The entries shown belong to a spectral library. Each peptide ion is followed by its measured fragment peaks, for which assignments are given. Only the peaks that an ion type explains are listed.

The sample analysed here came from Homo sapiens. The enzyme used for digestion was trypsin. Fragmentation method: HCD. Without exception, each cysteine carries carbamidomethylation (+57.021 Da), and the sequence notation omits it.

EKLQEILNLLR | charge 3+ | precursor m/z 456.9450
101.071:2% = Q immonium
102.055:14% = a1
112.087:2% = R-NH3 immonium
158.092:4% = y1-NH3
175.119:36% = y1
199.180:4% = internal-IL-CO
200.139:6% = internal-LN-CO
227.175:2% = internal-IL
228.134:14% = internal-LN
240.134:11% = b2-H2O
241.140:2% = b4-H2O 2+
242.149:8% = internal-LQ
258.108:1% = internal-QE
258.144:2% = b2
271.176:9% = y2-NH3
288.203:20% = y2
305.663:5% = b5-H2O 2+
341.219:7% = internal-ILN
353.219:10% = b3-H2O
370.244:4% = internal-KLQ
371.190:8% = internal-LQE
371.227:3% = b3
401.286:24% = y3
481.277:13% = b4-H2O
498.303:19% = y4-NH3
515.330:100% = y4
610.319:18% = b5-H2O
611.299:10% = b5-NH3
628.325:11% = b5
628.414:69% = y5
723.406:11% = b6-H2O
724.396:6% = b6-NH3
741.407:5% = b6
870.543:1% = y7
P(correct): 0.99